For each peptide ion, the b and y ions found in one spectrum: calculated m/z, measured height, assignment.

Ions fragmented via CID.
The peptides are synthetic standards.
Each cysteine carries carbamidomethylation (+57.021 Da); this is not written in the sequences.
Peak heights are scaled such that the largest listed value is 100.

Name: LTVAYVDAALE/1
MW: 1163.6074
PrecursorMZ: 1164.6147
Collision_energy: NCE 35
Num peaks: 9
548.308 5 b5
617.314 7 y6
647.376 9 b6
762.403 11 b7
780.377 7 y7
833.440 18 b8
851.415 5 y8
904.477 91 b9
1017.562 100 b10

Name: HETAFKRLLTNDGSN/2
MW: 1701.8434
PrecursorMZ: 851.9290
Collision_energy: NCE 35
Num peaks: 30
267.109 6 b2
277.114 2 y3
368.156 3 b3
392.141 2 y4
439.194 3 b4
506.184 3 y5
548.817 3 b9 2+
559.302 2 y10 2+
586.262 5 b5
599.341 3 b10 2+
607.232 10 y6
632.836 3 y11 2+
656.362 13 b11 2+
668.354 3 y12 2+
714.357 100 b6
718.878 37 y13 2+
720.316 19 y7
742.386 6 b13 2+
783.400 8 y14 2+
785.902 40 b14 2+
833.400 52 y8
870.458 5 b7
983.542 5 b8
989.501 11 y9
1096.626 24 b9
1117.596 5 y10
1197.674 3 b10
1264.664 3 y11
1335.702 3 y12
1436.749 13 y13

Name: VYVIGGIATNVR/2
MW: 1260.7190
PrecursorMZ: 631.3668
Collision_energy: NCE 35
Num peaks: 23
263.139 31 b2
274.187 5 y2
362.207 49 b3
388.230 16 y3
394.225 1 y8 2+
450.767 4 y9 2+
475.292 29 b4
489.278 46 y4
500.301 32 y10 2+
532.313 25 b5
560.315 68 y5
581.833 4 y11 2+
589.334 14 b6
673.399 14 y6
702.419 40 b7
730.421 47 y7
773.456 35 b8
787.442 100 y8
874.503 10 b9
900.526 62 y9
988.546 4 b10
999.595 24 y10
1087.615 11 b11

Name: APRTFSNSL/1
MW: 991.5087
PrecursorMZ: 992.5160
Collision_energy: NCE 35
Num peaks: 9
325.198 4 b3
426.246 6 b4
573.314 7 b5
660.346 9 b6
668.325 6 y6
774.389 24 b7
824.426 100 y7
861.421 69 b8
921.479 9 y8

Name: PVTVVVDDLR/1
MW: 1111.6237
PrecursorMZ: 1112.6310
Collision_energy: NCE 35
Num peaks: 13
397.245 25 b4
403.230 100 y3
496.313 43 b5
518.257 7 y4
595.381 25 b6
617.325 9 y5
710.408 25 b7
716.394 13 y6
815.462 24 y7
825.435 47 b8
916.510 25 y8
938.519 14 b9
1015.578 9 y9

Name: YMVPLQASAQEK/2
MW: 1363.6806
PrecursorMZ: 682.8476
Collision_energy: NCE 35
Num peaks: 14
295.111 28 b2
394.180 15 b3
475.251 2 y4
486.261 23 y9 2+
535.796 16 y10 2+
562.283 4 y5
604.316 2 b5
633.320 8 y6
732.375 4 b6
761.379 4 y7
803.412 2 b7
874.463 2 y8
971.516 100 y9
1070.584 12 y10